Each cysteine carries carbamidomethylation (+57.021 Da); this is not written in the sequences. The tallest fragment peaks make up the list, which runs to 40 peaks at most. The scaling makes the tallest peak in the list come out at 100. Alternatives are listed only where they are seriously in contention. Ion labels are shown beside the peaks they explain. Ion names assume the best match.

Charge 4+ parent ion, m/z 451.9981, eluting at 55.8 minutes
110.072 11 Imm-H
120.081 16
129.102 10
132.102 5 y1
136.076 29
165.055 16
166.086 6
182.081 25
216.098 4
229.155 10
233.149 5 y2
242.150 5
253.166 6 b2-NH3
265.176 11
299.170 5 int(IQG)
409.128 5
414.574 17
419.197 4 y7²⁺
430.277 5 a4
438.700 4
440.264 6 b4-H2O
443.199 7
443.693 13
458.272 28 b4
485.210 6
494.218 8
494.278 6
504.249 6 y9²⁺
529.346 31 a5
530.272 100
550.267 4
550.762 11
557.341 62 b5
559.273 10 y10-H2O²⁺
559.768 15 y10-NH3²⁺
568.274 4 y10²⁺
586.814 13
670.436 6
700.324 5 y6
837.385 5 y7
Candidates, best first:
1. LRTSVIQGIHTDHNTL	0.99
PTMs: none
Explained intensity: 39%
Source protein: Complex III assembly factor LYRM7 (LYRM7, Q5U5X0)
Location: 66-81
Precursor neutral mass: 1803.963 Da

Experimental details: Sample species: Homo sapiens. enzyme=chymotrypsin. Setup: Q Exactive Plus, HCD.